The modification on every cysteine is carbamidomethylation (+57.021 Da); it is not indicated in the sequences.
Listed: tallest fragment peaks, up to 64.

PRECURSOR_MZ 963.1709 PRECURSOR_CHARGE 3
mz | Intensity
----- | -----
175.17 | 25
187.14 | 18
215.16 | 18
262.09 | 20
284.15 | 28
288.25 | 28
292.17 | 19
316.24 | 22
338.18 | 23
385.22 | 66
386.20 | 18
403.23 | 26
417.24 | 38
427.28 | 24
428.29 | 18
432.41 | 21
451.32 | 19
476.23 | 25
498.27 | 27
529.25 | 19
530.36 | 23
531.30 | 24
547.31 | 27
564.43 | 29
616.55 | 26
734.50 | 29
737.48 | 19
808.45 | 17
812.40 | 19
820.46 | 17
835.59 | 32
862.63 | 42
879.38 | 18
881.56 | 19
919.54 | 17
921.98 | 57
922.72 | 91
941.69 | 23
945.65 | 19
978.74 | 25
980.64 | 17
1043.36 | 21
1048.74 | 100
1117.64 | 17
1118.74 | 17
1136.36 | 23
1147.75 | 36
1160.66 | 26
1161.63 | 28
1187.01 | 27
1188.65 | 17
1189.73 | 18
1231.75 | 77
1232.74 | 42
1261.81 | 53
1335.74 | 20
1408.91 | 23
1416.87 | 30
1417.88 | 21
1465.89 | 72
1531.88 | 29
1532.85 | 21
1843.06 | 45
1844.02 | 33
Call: DSVTITWEIPTIDGGAPVNNYIVEKR, probability 98%
Formula: C129H203N33O42
Precursor error: +5.0 ppm
Intensity explained: 39%
Backbone bonds with an ion: 12 of 25
Protein's organism: Homo sapiens
Order taken from the database: D1-T4, P10-I12, G14-A16, P17-I22, E24-K25
Peak annotations: 1231.75 [y10]; 385.22 [b4-H2O]; 921.98 [y17++]; 1843.06 [y17]; 1232.74 [y10 13C]; 1844.02 [y17 13C]; 1416.87 [y13]; 1531.88 [y14]; 284.15 [b3-H2O]; 498.27 [b5-H2O]; 1187.01 [y21++]; 616.55 [y10++]; 403.23 [b4]; 978.74 [y18++]; 175.17 [y1]; 531.30 [y4]; 1136.36 [y20++]; 1532.85 [y14 13C]; 1043.36 [y19++]; 432.41 [y3]; 1417.88 [y13 13C]; 386.20 [b4-H2O 13C]; 1117.64 [y9-NH3]

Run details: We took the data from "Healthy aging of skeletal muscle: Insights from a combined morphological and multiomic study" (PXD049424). Sample from Homo sapiens. Digested with trypsin. Recorded with HCD fragmentation (instrument: Orbitrap Fusion Lumos). Low-resolution MS/MS; allow 0.5 m/z on fragment masses.